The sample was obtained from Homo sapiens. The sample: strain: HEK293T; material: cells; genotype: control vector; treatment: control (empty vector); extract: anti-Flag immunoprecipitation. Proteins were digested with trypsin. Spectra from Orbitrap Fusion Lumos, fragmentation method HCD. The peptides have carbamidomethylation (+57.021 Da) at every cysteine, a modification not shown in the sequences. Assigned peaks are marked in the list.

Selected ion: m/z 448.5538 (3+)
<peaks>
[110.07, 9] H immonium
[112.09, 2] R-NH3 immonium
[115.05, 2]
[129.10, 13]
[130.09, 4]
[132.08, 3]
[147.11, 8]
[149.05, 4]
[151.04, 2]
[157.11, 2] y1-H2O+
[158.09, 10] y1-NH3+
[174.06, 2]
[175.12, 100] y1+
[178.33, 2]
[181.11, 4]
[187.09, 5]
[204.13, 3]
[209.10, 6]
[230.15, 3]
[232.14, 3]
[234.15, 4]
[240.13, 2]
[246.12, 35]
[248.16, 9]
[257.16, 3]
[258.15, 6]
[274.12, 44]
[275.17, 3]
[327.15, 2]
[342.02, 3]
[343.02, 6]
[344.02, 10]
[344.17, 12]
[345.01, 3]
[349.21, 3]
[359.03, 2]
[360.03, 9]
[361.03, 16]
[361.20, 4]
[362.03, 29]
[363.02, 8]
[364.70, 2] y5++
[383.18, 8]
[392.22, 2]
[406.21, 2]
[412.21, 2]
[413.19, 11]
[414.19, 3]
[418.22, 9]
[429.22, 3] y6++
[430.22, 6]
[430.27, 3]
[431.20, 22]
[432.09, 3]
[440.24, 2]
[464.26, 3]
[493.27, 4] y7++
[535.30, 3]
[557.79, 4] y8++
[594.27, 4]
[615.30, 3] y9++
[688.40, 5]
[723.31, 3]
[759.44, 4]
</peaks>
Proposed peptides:
#1 NDEKEYPHRR - 0.99
Mods: none
Chemical formula: C56H86N20O19
Theoretical neutral mass: 1342.6378 Da
Mass error: +1.3 ppm
Explained intensity: 27%
Protein match: DNA polymerase beta (POLB, P06746)
Location: 245-254
Taxon: Homo sapiens
Precursor neutral mass: 1342.640 Da